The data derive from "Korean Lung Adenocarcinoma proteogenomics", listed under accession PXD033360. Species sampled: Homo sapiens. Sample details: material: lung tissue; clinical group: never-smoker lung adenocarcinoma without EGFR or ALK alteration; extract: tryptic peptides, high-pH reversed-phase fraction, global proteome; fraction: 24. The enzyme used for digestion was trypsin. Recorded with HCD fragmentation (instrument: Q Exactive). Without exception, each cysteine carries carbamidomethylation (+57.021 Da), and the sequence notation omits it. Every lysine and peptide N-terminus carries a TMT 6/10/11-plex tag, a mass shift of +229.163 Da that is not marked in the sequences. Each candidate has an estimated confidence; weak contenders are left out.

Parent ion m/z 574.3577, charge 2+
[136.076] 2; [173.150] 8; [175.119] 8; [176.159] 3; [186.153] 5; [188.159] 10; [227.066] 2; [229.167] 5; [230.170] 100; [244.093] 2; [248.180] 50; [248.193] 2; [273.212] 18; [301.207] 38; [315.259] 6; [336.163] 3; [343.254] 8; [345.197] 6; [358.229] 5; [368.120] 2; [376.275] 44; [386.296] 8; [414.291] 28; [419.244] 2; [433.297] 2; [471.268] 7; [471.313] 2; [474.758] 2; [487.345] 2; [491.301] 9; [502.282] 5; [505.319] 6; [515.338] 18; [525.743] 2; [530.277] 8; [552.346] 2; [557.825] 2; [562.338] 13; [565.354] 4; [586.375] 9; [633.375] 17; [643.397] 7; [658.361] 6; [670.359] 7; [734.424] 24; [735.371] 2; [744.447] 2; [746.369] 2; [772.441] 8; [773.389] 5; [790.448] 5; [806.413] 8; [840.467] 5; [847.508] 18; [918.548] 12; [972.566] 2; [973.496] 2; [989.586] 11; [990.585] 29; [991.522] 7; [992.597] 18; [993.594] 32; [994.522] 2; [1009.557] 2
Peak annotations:
  376.28 y1+ +K
  505.32 y2+ +E
  562.34 y3+ +G
  633.38 y4+ +A
  734.42 y5+ +T
  847.51 y6+ +L
  301.21 b1+ +A
  414.29 b2+ +L
  515.34 b3+ +T
  586.38 b4+ +A
  643.40 b5+ +G
  772.44 b6+ +E
  273.21 a1+
  386.30 a2+
  487.35 a3+
  744.45 a6+
  565.35 precursor-H2O++
  230.17 intact tag
Rank 1: ALTAGEK [99%]
Elemental formula: C45[13C]8H92N10[15N]2O15 | Calculated monoisotopic mass: 1146.7014 Da | Bonds covered: 6 of 6 | Observed mass: 1146.701 Da